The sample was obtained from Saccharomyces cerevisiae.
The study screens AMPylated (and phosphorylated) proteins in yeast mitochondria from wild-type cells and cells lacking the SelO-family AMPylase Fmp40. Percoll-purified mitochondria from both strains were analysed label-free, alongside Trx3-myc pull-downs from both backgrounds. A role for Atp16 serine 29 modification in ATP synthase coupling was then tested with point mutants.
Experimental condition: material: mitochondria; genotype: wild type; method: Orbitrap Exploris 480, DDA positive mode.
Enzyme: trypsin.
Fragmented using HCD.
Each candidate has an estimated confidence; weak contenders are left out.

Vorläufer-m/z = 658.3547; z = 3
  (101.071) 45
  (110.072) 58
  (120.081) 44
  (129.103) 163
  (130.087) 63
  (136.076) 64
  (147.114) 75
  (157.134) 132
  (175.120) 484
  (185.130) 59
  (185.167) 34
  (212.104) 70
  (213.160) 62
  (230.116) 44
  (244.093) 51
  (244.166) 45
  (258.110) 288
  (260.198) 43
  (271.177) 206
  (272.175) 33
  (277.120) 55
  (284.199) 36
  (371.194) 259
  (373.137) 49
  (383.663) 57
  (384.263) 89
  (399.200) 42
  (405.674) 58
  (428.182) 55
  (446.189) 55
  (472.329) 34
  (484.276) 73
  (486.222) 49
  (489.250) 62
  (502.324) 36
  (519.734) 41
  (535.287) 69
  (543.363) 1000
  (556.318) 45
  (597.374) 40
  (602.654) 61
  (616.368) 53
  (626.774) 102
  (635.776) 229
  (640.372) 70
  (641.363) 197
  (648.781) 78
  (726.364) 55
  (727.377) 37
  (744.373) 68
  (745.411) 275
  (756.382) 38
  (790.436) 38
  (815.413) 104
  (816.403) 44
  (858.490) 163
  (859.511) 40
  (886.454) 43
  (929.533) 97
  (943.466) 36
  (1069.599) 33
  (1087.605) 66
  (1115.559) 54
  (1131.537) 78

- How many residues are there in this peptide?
  It contains 19 residues.

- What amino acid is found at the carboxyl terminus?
  K = lysine.

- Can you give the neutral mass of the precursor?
  Applying (m/z − 1.00728) × 3 yields 1972.042 Da.

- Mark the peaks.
  745.411 y6, 129.103 y1-H2O, 858.490 y7, 815.413 b8, 929.533 y8, 147.114 y1, 212.104 internal-GTA-H2O, 744.373 b7, 1087.605 y10, 130.087 y1-NH3, 489.250 b4, 726.364 b7-H2O, 1115.559 b12, 373.137 internal-NEE, 486.222 internal-INEE, 101.071 imm. Q, 230.116 internal-GTA, 886.454 b9, 260.198 y2, 399.200 b8-H2O^2, 943.466 b10, 502.324 y4, 1069.599 y10-H2O

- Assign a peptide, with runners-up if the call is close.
  KTMQPGTAAGTAINEEILK, probability 0.99

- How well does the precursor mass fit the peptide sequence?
  The m/z calculates to 658.3506, so the error is +6.2 ppm.

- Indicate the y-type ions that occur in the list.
  y1, y2, y4, y6, y7, y8 and y10.

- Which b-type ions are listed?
  b4, b7, b8, b9, b10 and b12.